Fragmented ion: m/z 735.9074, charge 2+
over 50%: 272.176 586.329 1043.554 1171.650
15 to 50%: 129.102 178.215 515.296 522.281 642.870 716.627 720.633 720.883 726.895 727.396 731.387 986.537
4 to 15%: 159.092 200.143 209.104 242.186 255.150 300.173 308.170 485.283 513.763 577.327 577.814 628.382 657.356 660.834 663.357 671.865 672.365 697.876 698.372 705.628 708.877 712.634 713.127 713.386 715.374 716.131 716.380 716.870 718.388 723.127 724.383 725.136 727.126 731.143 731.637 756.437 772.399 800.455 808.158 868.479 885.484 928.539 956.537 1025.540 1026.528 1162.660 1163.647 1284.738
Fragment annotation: y1-H2O = 129.10 | Imm-W = 159.09 | internal LK = 242.19 | a2 = 272.18 | b2 = 300.17 | b4 = 485.28 | y9-NH3^2 = 513.76 | y4 = 515.30 | y9^2 = 522.28 | y10-H2O^2 = 577.33 | y10-NH3^2 = 577.81 | y5 = 628.38 | y11^2 = 642.87 | b6 = 715.37 | prec-H2O^2 = 726.90 | prec-NH3^2 = 727.40 | y6 = 756.44 | y7 = 885.48 | b8 = 956.54 | y8 = 986.54 | y9-H2O = 1025.54 | y9-NH3 = 1026.53 | y9 = 1043.55 | y10 = 1171.65 | y11 = 1284.74
Suggested sequence: WLKGTEQLPRDK [0.99]
Monoisotopic mass: 1469.7991 Da
Mass error: +0.8 ppm
Bonds covered: 8 of 11
Observed mass: 1469.800 Da
Residues whose order the peaks leave open: P9-K12

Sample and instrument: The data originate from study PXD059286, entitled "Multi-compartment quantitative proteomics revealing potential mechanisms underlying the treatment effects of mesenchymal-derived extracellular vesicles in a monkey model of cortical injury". Material from Macaca mulatta was analysed. Sample conditions: material: depleted plasma; health: cortical injury of primary motor cortex; time: 14 days after injury (before second infusion). The digesting enzyme was trypsin. Precursors were fragmented using HCD; instrument: Orbitrap Fusion Lumos.